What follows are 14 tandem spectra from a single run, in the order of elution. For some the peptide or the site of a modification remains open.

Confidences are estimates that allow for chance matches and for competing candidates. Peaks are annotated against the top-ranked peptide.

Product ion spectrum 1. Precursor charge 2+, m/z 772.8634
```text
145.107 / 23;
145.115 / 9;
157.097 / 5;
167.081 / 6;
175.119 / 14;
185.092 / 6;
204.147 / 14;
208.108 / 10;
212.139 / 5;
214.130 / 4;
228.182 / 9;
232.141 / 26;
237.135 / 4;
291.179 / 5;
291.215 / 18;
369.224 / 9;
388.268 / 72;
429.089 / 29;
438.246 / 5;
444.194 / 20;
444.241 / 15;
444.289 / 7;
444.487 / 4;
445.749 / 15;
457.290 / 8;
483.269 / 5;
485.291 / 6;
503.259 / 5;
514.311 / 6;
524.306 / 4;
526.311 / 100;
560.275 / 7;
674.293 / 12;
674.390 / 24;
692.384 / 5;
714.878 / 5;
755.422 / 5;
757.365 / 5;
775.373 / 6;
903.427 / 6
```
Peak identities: a1 at 204.147, b1 at 232.141, a2 at 291.179, y1 at 291.215, y2 at 388.268, y7-H3PO4++ at 444.241, y3-H3PO4 at 457.290, b4 at 503.259, b5 at 560.275, b7-H2O at 757.365, b7 at 775.373, b8 at 903.427
Match: [iTRAQ4plex]-SSPSGNTQSS[Phospho]PK[iTRAQ4plex] - fairly high
Formula: C54[13C]6H102N17[15N]2O26P

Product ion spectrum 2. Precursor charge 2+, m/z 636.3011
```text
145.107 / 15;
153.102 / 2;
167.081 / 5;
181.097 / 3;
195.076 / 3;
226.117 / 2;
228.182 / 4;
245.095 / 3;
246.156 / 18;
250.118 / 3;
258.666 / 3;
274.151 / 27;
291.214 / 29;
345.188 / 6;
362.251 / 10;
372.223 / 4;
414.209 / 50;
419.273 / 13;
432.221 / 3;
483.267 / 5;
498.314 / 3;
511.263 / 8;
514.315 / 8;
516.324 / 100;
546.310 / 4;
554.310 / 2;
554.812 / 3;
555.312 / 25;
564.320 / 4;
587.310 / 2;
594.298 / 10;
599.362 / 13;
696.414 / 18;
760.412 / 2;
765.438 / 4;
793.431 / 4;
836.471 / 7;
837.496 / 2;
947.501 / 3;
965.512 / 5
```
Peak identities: whole tag at 145.107, internal PGA at 226.117, internal PM[Oxidation] at 245.095, a1 at 246.156, y4++ at 258.666, b1 at 274.151, y1 at 291.214, b2 at 345.188, y2 at 362.251, b3-H3PO4 at 414.209, y3 at 419.273, y4-H2O at 498.314, b4-H3PO4 at 511.263, y4 at 516.324, parent-H3PO4++ at 587.310, y5-CH4SO at 599.362, y6-CH4SO at 696.414, y6 at 760.412
Match: [iTRAQ4plex]-EAS[Phospho]PM[Oxidation]PGAK[iTRAQ4plex] - high
Formula: C45[13C]6H87N12[15N]2O19PS

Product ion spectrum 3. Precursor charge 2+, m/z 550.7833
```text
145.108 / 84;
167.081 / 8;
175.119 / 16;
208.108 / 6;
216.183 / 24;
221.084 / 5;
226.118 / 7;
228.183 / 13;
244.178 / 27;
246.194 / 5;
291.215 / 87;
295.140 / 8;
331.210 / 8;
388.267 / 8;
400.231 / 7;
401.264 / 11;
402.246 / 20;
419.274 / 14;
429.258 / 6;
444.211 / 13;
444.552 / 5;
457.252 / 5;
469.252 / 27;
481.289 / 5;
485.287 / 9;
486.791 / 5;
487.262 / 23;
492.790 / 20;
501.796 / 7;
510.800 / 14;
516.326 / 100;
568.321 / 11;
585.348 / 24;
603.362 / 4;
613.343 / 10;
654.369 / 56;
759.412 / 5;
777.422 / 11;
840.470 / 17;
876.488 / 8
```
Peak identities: whole tag at 145.108, a1 at 216.183, internal PQ at 226.118, b1 at 244.178, y1 at 291.215, b2 at 331.210, b3-H3PO4 at 400.231, y2-H2O at 401.264, y2-NH3 at 402.246, y2 at 419.274, b4-H3PO4 at 487.262, parent-H3PO4++ at 501.796, y3 at 516.326, y4-H2O at 585.348, y4 at 603.362, y6-H3PO4 at 759.412
Match: [iTRAQ4plex]-VSS[Phospho]SPQK[iTRAQ4plex] - medium; else [iTRAQ4plex]-VSSS[Phospho]PQK[iTRAQ4plex] - very low

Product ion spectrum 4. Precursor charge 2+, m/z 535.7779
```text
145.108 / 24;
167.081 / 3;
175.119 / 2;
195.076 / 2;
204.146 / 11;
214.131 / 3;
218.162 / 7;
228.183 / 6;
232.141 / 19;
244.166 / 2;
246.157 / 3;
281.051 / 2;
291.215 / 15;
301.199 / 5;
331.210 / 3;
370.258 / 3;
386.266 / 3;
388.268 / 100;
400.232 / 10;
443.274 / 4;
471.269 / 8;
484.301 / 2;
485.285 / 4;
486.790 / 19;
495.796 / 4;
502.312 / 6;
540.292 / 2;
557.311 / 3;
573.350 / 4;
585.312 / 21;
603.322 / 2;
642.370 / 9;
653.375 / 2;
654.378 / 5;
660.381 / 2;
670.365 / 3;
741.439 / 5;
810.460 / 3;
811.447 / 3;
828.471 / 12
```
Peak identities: whole tag at 145.108, a1 at 204.146, b1 at 232.141, y1 at 291.215, b2 at 331.210, y2-H2O at 370.258, y2 at 388.268, b3-H3PO4 at 400.232, b4-H3PO4 at 471.269, y3-H2O at 484.301, y3-NH3 at 485.285, parent-H3PO4++ at 486.790, y3 at 502.312, y4 at 573.350, b5-H3PO4 at 585.312, y5-H3PO4 at 642.370, y6-H3PO4 at 741.439
Match: [iTRAQ4plex]-SVS[Phospho]ANPK[iTRAQ4plex] - high
Formula: C37[13C]6H76N11[15N]2O16P

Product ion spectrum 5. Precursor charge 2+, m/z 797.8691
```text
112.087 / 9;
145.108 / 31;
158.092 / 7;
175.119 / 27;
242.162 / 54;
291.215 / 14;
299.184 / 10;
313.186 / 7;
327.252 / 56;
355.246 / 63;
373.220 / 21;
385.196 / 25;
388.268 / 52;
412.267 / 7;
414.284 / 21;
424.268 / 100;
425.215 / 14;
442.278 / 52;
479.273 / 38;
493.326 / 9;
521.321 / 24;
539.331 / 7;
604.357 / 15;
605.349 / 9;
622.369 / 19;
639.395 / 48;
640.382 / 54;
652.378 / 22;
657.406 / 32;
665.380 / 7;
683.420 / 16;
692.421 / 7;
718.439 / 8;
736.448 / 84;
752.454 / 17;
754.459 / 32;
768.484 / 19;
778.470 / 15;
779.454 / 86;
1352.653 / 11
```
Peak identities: immonium R-NH3 at 112.087, whole tag at 145.108, y1-NH3 at 158.092, y1 at 175.119, b1 at 242.162, b2 at 299.184, b4-H3PO4 at 479.273
Match: [iTRAQ4plex]-PGPT[Phospho]PSGTNVGSSGR - medium

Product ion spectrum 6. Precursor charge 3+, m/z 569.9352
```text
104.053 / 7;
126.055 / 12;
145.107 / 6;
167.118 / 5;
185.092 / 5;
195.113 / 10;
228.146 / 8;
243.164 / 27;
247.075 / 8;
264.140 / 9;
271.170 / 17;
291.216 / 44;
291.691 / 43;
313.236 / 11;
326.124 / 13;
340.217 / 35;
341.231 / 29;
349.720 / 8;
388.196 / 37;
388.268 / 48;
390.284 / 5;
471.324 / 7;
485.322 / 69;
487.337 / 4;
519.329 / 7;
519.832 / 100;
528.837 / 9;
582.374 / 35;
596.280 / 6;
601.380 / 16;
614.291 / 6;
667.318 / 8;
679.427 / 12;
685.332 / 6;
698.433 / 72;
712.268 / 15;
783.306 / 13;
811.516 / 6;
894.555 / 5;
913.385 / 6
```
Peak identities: immonium M at 104.053, internal PP-CO at 167.118, internal PP at 195.113, y3++ at 243.164, internal MD at 247.075, y1 at 291.216, y4++ at 291.691, y5++ at 340.217, b3-H3PO4 at 388.196, y2 at 388.268, y3 at 485.322, y4 at 582.374, b5-H3PO4 at 614.291, y5 at 679.427, b6-H3PO4 at 685.332, b5 at 712.268, b6 at 783.306
Match: [iTRAQ4plex]-SSS[Phospho]PEAMDPPPPK[iTRAQ4plex] - medium; else [iTRAQ4plex]-SS[Phospho]SPEAMDPPPPK[iTRAQ4plex] - very low

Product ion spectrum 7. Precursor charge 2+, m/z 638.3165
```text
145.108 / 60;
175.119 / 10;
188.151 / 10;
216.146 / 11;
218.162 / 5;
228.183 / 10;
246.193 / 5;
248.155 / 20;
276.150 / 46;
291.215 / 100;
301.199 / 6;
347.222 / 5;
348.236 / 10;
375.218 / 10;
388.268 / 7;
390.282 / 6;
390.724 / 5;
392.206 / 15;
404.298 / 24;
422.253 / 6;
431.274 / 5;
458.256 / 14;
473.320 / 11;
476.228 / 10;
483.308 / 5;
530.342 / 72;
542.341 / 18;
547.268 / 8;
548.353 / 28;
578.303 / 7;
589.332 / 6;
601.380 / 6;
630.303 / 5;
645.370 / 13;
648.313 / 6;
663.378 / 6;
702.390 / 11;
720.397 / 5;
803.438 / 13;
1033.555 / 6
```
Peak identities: whole tag at 145.108, a1 at 188.151, b1 at 216.146, y1 at 291.215, y2 at 404.298, y3-H3PO4 at 473.320, b3 at 476.228, b4 at 547.268, parent-H3PO4++ at 589.332
Match: [iTRAQ4plex]-AMEAASS[Phospho]LK[iTRAQ4plex] - medium; else [iTRAQ4plex]-AMEAAS[Phospho]SLK[iTRAQ4plex] - very low

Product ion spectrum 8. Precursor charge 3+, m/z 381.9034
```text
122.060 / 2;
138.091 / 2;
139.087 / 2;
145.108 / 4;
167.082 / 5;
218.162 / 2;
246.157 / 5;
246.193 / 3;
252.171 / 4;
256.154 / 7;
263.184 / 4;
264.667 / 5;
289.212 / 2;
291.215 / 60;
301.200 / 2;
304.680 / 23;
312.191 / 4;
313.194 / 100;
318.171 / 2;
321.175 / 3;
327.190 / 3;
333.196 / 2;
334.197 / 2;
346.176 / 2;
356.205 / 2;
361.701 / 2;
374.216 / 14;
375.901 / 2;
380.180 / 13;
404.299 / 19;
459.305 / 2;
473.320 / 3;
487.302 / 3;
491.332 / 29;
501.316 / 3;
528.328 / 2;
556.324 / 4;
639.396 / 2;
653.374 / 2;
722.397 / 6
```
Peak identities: whole tag at 145.108, y1 at 291.215, parent-H2O+++ at 375.901, y2 at 404.299, y3-H2O at 501.316, b4 at 528.328, b6-H2O at 722.397
Match: [iTRAQ4plex]-QAALPDLK[iTRAQ4plex] - fairly high
Formula: C46[13C]6H90N12[15N]2O14

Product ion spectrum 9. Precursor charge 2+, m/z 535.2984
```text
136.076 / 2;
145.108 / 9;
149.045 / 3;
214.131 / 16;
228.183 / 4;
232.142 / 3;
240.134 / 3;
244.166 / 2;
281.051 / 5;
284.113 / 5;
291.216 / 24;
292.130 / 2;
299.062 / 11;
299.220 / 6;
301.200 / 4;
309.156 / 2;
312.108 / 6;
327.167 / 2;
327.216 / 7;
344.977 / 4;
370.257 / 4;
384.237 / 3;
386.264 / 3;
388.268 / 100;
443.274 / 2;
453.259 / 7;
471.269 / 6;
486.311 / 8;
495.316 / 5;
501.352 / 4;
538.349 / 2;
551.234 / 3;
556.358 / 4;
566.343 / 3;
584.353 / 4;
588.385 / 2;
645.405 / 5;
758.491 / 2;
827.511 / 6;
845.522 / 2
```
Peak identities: whole tag at 145.108, a1 at 284.113, y1 at 291.216, b1 at 312.108, b2-H3PO4 at 327.216, y2-H2O at 370.257, b3-H3PO4 at 384.237, y2 at 388.268, b4-H3PO4 at 471.269, parent-H3PO4++ at 486.311, y3 at 501.352, b4-H2O at 551.234, b5-H3PO4 at 584.353, y4 at 588.385, y5 at 645.405, y6 at 758.491
Match: [iTRAQ4plex]-S[Phospho]LGSLPK[iTRAQ4plex] - high
Formula: C39[13C]6H81N10[15N]2O15P

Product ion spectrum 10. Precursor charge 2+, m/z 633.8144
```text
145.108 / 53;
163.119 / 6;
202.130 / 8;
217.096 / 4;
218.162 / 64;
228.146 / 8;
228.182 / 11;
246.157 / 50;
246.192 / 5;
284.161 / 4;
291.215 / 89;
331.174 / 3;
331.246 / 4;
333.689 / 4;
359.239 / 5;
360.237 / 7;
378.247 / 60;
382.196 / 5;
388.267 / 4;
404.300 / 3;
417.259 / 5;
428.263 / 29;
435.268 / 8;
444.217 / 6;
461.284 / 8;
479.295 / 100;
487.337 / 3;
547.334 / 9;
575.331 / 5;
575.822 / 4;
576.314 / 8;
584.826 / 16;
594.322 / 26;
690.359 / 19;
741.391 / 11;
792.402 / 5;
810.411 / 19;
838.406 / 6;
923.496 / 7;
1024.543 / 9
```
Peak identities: whole tag at 145.108, a1 at 218.162, b1 at 246.157, y1 at 291.215, a2 at 331.246, b2 at 359.239, y2-H2O at 360.237, y2 at 378.247, b3-H3PO4 at 428.263, y3-H2O at 461.284, y3 at 479.295, b4-H3PO4 at 575.331, y4-H2O at 576.314, parent-H3PO4++ at 584.826, y4 at 594.322, b5-H3PO4 at 690.359, y5 at 741.391, y6-H3PO4 at 810.411, y7-H3PO4 at 923.496
Match: [iTRAQ4plex]-TLS[Phospho]FDTSK[iTRAQ4plex] - high
Formula: C47[13C]6H88N11[15N]2O20P

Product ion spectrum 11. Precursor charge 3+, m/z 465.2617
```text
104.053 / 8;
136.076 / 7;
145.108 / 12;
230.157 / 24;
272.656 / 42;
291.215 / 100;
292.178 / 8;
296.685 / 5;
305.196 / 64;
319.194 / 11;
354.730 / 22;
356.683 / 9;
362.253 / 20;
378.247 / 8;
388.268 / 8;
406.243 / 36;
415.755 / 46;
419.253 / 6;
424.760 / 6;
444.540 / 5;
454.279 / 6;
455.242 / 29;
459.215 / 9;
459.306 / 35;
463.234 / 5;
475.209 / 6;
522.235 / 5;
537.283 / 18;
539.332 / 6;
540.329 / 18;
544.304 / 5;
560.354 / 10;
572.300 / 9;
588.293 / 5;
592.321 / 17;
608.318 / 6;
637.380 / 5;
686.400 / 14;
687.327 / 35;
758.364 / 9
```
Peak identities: whole tag at 145.108, y3++ at 230.157, y1 at 291.215, y2 at 362.253, b3-NH3 at 454.279, y3 at 459.306, b4-H3PO4 at 540.329, y4 at 560.354, b5-H3PO4 at 637.380
Match: [iTRAQ4plex]-VNLS[Phospho]PVTPAK[iTRAQ4plex] - high
Formula: C54[13C]6H105N14[15N]2O19P

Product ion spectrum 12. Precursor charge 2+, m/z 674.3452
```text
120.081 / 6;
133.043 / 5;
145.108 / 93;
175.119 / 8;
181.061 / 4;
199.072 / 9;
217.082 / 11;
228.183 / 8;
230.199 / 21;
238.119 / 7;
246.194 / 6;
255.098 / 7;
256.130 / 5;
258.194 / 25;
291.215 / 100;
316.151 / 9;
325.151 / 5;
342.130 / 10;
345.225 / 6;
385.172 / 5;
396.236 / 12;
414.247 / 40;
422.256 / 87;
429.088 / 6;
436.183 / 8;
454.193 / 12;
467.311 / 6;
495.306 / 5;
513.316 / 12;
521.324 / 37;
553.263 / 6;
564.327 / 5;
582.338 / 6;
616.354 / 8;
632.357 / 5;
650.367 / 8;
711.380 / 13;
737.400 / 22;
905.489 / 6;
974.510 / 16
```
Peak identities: whole tag at 145.108, internal SE-H2O at 199.072, internal SE at 217.082, a1 at 230.199, b1 at 258.194, y1 at 291.215, internal VSE at 316.151, b2 at 345.225, b3-H3PO4 at 414.247, y2 at 422.256, b4-H3PO4 at 513.316, y3 at 521.324, y4-H2O at 632.357, y4 at 650.367, y5 at 737.400, y7-H3PO4 at 905.489
Match: [iTRAQ4plex]-ISS[Phospho]VSEVMK[iTRAQ4plex] - high
Formula: C49[13C]6H99N12[15N]2O20PS

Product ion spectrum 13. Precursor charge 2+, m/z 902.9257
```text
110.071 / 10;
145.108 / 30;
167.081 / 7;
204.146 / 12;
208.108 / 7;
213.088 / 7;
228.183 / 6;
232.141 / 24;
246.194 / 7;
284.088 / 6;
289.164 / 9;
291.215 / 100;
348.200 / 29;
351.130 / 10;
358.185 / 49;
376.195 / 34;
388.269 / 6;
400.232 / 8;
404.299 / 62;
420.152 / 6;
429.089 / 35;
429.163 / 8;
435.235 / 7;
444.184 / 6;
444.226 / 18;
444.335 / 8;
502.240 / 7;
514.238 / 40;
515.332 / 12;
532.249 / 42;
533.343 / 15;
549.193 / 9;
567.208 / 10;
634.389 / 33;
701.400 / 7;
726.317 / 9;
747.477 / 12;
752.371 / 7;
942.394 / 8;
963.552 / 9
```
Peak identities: a1 at 204.146, internal PD at 213.088, b1 at 232.141, b2 at 289.164, y1 at 291.215, a3 at 348.200, b3-H2O at 358.185, b3 at 376.195, y2 at 404.299, internal PDSE at 429.163, y3-H2O at 515.332, b5-H3PO4 at 532.249, y3 at 533.343, y4 at 634.389, y5 at 747.477, y7 at 963.552
Match: [iTRAQ4plex]-SGSSS[Phospho]PDSEITELK[iTRAQ4plex] - medium; else [iTRAQ4plex]-SGSS[Phospho]SPDSEITELK[iTRAQ4plex] - very low

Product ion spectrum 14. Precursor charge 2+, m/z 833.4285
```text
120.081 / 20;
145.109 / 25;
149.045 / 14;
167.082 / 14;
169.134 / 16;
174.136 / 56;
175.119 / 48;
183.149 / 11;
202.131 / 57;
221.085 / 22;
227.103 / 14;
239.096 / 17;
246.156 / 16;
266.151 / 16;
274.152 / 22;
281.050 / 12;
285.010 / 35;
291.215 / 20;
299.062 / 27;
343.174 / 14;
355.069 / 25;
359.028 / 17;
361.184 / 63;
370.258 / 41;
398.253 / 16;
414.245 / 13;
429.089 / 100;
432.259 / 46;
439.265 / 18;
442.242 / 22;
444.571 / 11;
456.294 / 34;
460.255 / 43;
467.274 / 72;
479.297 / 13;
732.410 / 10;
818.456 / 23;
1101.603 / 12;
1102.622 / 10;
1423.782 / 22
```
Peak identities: immonium F at 120.081, whole tag at 145.109, a1 at 174.136, y1 at 175.119, b1 at 202.131, y2 at 246.156, a3 at 370.258, b3 at 398.253, y4-NH3 at 439.265, y4 at 456.294, b4-H3PO4 at 467.274, y7 at 818.456, y10 at 1101.603
Match: [iTRAQ4plex]-GPVS[Phospho]PSVSFQPLAR - high
Formula: C69[13C]3H117N19[15N]O23P

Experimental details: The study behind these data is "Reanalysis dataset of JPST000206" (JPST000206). The sample originates from Homo sapiens. Quantitative phosphoproteomics comparing a metastatic clone of the colorectal cancer cell line HCT116 with its non-metastatic parent clone. Conditions of this sample: strain: HCT116; material: cells; extract: IMAC phosphopeptide enrichment; itraq mix: metastatic clone (116, 117) and non-metastatic parent clone (114, 115). enzyme=trypsin. Acquired on LTQ Orbitrap Velos.